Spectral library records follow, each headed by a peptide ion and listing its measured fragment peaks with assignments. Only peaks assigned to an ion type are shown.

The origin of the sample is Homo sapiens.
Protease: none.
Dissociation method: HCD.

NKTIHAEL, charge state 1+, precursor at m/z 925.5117
110.072   0.16 (immonium H)
181.107   0.06 (internal-HA-CO)
201.088   0.03 (internal-AE)
209.104   0.45 (internal-HA)
243.147   0.14 (b2)
251.151   0.10 (internal-IH)
320.133   0.11 (internal-HAE-H2O)
322.188   0.07 (internal-IHA)
332.182   0.03 (y3)
334.186   0.05 (internal-TIH-H2O)
338.144   0.15 (internal-HAE)
344.193   0.17 (b3)
352.197   0.18 (internal-TIH)
423.236   0.13 (internal-TIHA)
429.280   0.04 (a4)
439.266   0.09 (b4-H2O)
451.231   0.23 (y4-H2O)
457.277   0.10 (b4)
469.241   1.00 (y4)
480.293   0.04 (internal-KTIH)
566.341   0.34 (a5)
576.325   0.09 (b5-H2O)
577.309   0.09 (b5-NH3)
582.326   0.17 (y5)
594.336   0.46 (b5)
637.377   0.15 (a6)
647.361   0.11 (b6-H2O)
648.344   0.08 (b6-NH3)
665.372   0.47 (b6)
683.376   0.12 (y6)
766.419   0.07 (a7)
776.411   0.06 (b7-H2O)
777.393   0.06 (b7-NH3)
794.415   0.28 (b7)
811.465   0.03 (y7)
907.495   0.10 (precursor-H2O)
908.477   0.15 (precursor-NH3)
Conf.: almost certain